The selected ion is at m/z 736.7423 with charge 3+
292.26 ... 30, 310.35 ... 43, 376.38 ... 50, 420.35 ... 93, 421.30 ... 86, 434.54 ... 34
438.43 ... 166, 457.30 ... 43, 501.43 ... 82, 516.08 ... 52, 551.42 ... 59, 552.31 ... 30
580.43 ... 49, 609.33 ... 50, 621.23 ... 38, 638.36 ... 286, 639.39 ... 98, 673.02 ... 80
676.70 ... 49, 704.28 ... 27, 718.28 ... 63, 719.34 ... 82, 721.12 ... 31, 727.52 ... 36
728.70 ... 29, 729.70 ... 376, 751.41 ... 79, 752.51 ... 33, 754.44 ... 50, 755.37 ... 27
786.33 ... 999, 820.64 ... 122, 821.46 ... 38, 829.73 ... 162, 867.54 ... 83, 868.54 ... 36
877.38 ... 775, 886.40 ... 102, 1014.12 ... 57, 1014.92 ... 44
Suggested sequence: [+229.1629]-GLTPGVIYEGQLISIQQY (90%)
Molecular formula: C99[13C]4H163N22[15N]O30
Precursor mass error: +0.5 ppm
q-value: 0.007
Protein: Fibronectin (Fn1, P11276)
Location: 670-687
Organism: Mus musculus
Observed mass: 2207.205 Da
Marked peaks:
- 786.33: b13(2+)
- 877.38: b15-H2O(2+)
- 729.70: b12(2+)
- 638.36: y5
- 438.43: y3
- 829.73: b14(2+)
- 820.64: b14-H2O(2+)
- 886.40: b15(2+)
- 639.39: y5 M+1
- 420.35: y3-H2O
- 867.54: b7
- 501.43: b3
- 673.02: b11(2+)
- 751.41: y6
- 551.42: y4
- 1014.12: b17(2+)
- 754.44: b6
- 310.35: y2
- 621.23: y5-NH3
- 868.54: b7 M+1
- 752.51: y6 M+1
- 292.26: y2-H2O
- 755.37: b6 M+1

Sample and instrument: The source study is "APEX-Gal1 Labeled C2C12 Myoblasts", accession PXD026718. In terms of species, the sample is from Mus musculus. Sample conditions: strain: C2C12; material: myoblast cells; treatment: APEX-galectin-1 proximity labeling; extract: streptavidin enrichment of biotinylated proteins. Proteins were subjected to digestion with trypsin. Tandem mass spectra were obtained on Orbitrap Fusion by means of CID fragmentation. Low-resolution MS/MS; allow 0.5 m/z on fragment masses.